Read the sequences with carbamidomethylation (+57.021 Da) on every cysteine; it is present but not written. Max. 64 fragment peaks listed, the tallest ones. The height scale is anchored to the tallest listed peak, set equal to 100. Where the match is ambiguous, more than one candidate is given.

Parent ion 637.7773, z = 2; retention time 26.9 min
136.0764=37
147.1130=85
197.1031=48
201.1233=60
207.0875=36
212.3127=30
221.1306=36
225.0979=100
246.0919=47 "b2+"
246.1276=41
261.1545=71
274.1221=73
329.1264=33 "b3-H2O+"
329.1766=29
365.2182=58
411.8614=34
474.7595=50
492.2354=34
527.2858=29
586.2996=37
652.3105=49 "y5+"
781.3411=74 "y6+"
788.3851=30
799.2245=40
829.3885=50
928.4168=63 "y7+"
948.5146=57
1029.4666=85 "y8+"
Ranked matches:
1) MNTFENSFER, 90%
Molecular formula: C54H79N15O19S; Precursor error: +0.2 ppm; Explained intensity: 25%; Bond coverage: 4 of 9; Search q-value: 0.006; Measured neutral mass: 1273.540 Da; Residues the ladder does not order: M1-N2, N6-R10

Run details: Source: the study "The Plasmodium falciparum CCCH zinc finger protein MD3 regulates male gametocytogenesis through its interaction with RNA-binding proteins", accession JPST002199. Sample details: organism: Plasmodium falciparum. Proteins were proteolysed with trypsin. Fragmentation by HCD.